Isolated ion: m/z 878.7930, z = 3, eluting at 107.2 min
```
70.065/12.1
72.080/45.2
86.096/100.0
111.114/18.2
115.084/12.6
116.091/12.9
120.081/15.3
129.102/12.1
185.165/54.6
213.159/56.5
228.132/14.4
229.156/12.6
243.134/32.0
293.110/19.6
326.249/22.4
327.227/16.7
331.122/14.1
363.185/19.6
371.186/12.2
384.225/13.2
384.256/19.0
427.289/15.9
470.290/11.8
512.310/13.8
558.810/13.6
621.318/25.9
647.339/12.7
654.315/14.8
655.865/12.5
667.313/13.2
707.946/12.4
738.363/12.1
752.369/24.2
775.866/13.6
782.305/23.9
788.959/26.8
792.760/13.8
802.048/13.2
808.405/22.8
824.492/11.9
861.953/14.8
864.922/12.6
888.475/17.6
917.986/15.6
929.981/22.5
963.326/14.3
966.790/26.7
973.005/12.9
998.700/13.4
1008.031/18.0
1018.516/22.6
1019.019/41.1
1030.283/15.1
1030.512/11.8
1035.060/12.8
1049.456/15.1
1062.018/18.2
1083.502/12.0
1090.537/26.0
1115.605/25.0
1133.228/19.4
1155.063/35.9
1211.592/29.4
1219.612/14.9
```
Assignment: VILEGSPESPLDFIQVQIANVESK and a sodium ion in place of a proton (+21.982 Da), position not fixed by the fragments
Match confidence: 40%
Observed mass: 2633.357 Da
Peak identities:
- 70.065: imm. P
- 72.080: imm. V
- 86.096: imm. L/I
- 120.081: imm. F
- 129.102: y1-H2O
- 185.165: a2
- 213.159: b2
- 228.132: internal QV
- 243.134: internal LE
- 326.249: b3
- 363.185: y3
- 512.310: b5
- 647.339: y6
- 861.953: y15++
- 888.475: y8
- 1018.516: y18++
- 1019.019: y18++ iso1
- 1062.018: y19++
- 1090.537: y20++
- 1115.605: y10
- 1155.063: y21++
- 1211.592: y22++

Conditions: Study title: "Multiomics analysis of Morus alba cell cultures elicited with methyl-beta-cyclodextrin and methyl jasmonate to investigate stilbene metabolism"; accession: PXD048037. Sample: Morus alba. Sample conditions: material: suspension culture cells; extract: total protein, phenol extraction, tryptic digest; time: 48 h. Digestion protease: trypsin. These are CID spectra acquired on 6550 iFunnel Q-TOF LC/MS.